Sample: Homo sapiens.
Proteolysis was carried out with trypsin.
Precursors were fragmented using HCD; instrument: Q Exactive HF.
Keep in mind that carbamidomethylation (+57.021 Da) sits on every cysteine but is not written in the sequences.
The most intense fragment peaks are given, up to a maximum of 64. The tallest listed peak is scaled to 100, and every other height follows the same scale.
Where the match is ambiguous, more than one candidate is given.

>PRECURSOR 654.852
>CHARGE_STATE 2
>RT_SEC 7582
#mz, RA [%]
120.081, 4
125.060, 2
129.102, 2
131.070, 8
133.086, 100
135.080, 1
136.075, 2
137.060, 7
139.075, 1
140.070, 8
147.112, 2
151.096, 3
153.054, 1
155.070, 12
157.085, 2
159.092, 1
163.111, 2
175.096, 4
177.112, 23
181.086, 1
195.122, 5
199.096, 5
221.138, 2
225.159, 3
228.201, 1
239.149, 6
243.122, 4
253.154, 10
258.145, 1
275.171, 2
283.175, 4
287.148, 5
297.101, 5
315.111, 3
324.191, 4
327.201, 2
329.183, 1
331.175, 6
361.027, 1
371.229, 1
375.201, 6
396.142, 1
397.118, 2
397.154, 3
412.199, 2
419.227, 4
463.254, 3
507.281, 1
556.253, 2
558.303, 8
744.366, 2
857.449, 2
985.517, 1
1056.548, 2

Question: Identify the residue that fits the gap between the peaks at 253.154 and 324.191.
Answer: The gap is 71.037, which matches alanine (A), residue mass 71.037.

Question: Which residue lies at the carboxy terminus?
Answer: K, lysine.

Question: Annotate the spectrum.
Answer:
147.112 y1 +K
275.171 y2 +Q
558.303 y4 +PW
744.366 y6 +AD
857.449 y7 +L
985.517 y8 +Q
1056.548 y9 +A
140.070 b1 +[Acetyl]-P
253.154 b2 +L
324.191 b3 +A
129.102 y1-H2O
258.145 y2-NH3
225.159 a2
159.092 immonium W

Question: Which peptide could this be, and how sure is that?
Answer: [Acetyl]-PLAQLADPWQK
ID confidence: 0.99

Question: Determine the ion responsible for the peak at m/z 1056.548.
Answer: Peak m/z 1056.548 -> y9: the last 9 residues (AQLADPWQK), charge 1+.

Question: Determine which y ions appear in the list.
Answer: y1, y2, y4, y6, y7, y8 and y9.